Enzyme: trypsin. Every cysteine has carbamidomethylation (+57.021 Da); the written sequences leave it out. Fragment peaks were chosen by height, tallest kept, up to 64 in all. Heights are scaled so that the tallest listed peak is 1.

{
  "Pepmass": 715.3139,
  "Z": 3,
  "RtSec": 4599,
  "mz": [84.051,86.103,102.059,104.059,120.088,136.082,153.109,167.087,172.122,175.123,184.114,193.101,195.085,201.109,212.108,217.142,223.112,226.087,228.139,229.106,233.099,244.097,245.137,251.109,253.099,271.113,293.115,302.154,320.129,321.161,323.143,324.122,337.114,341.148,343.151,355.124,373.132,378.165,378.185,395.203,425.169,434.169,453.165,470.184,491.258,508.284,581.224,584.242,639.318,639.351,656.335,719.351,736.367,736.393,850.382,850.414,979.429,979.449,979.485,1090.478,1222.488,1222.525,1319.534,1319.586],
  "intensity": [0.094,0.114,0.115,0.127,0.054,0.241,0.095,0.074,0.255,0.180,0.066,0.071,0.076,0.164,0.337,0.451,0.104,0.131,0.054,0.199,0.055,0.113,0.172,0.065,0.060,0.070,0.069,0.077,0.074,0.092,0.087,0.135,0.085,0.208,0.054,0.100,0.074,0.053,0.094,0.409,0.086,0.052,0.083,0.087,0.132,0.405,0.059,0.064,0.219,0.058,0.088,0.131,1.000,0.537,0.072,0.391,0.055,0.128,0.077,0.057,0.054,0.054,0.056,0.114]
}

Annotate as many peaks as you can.
175.12 y1 +R, 395.20 y3 +GY, 508.28 y4 +L, 639.32 y5 +M, 736.39 y6 +P, 850.41 y7 +N, 979.45 y8 +E, 1222.53 y10 +NE, 1319.59 y11 +P, 245.14 b2 +ML, 302.15 b3 +G, 321.16 y2-NH3, 378.19 y3-NH3, 491.26 y4-NH3, 719.35 y6-NH3, 1090.48 y9-H2O, 217.14 a2, 341.15 int(EPN), 355.12 int(NEE-H2O), 373.13 int(NEE), 470.18 int(EPNE)

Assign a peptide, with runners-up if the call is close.
MLGGSSYEPNEENPMLGYR (confidence 99%)

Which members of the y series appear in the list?
y1, y3, y4, y5, y6, y7, y8, y10 and y11.

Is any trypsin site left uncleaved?
Missed sites: 0.